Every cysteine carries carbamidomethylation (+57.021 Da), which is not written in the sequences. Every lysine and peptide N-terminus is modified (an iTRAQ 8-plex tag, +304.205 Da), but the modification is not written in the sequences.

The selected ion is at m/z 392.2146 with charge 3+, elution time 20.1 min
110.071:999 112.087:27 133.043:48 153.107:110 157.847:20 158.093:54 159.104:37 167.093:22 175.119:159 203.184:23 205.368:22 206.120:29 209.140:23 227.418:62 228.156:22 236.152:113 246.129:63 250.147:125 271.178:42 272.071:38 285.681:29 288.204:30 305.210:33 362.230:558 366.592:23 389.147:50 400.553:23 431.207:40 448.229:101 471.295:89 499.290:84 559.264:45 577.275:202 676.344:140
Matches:
- GHVECLR | 0.99
PTMs: only the fixed ones
Monoisotopic mass: 1173.6231 Da
Mass error: -1.0 ppm
Bond coverage: 6 of 6
Protein: Retinoic acid induced 14 (RAI14, A0A452FII2)
Protein positions: 64-70
Organism: Capra hircus
Precursor neutral mass: 1173.622 Da
Explained peaks: y1 175.119; y2 288.204; y3 448.229; y4 577.275; y5 676.344; b1 362.230; b2 499.290; b2 2+ 250.147; y1-NH3 158.093; y2-NH3 271.178; y3-NH3 431.207; y4-H2O 559.264; a2 471.295; int(VEC) 389.147; Imm-H 110.071; Imm-R-NH3 112.087; Imm-C(cam) 133.043; cleaved tag 305.210

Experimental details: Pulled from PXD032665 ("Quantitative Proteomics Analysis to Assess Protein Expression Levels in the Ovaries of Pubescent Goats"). The sample comes from Capra hircus. Sample conditions: strain: Anhui white goat; material: ovary; itraq mix: prepubertal and pubertal ovaries. Digest: trypsin. MS/MS acquired on Q Exactive HF.